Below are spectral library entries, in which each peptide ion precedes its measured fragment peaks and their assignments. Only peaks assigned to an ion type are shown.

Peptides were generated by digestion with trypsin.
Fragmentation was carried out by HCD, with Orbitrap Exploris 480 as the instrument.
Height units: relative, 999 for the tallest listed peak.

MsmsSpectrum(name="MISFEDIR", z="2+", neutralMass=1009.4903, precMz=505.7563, Mz=[104.053, 120.081, 175.120, 201.124, 207.114, 217.138, 235.109, 245.133, 271.177, 288.205, 314.155, 332.166, 403.233, 479.179, 532.275, 679.344, 748.368, 749.357, 766.377, 861.455, 879.462], rel_int=[186, 12, 58, 19, 39, 811, 18, 102, 15, 365, 13, 23, 38, 33, 69, 113, 17, 21, 999, 10, 133], annotation=["immonium M", "immonium F", "y1+", "int. IS", "int. SF-CO", "a2+", "int. SF", "b2+", "y2-NH3+", "y2+", "b3-H2O+", "b3+", "y3+", "int. SFED", "y4+", "y5+", "y6-H2O+", "y6-NH3+", "y6+", "y7-H2O+", "y7+"])
Reliability: 99%

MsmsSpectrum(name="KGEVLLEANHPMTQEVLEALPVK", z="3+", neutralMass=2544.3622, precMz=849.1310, Mz=[110.072, 129.103, 130.087, 147.114, 169.135, 186.125, 197.130, 286.142, 315.173, 343.236, 386.245, 414.233, 546.298, 656.392, 660.353, 727.911, 769.476, 839.423, 843.469, 888.956, 953.493, 953.993, 954.522, 1001.506, 1010.032, 1045.528, 1091.588, 1102.085, 1209.662, 1226.711, 1454.798], rel_int=[473, 929, 165, 323, 145, 116, 96, 122, 103, 999, 116, 100, 254, 107, 139, 244, 189, 234, 260, 433, 109, 144, 418, 140, 374, 408, 396, 153, 327, 175, 337], annotation=["immonium H", "y1-H2O+", "y1-NH3+", "y1+", "int. PV-CO", "b2+", "int. PV", "int. GEV", "b3+", "y3+", "a4+", "b4+", "b10++", "y6+", "b12++", "y13++", "y7+", "b15++", "precursor-NH3+++", "b16++", "y17++", "y17++ iso1", "b9+", "b18-NH3++", "b18++", "b19++", "b10+", "b20++", "y11-NH3+", "y11+", "y13+"])
Reliability: 99%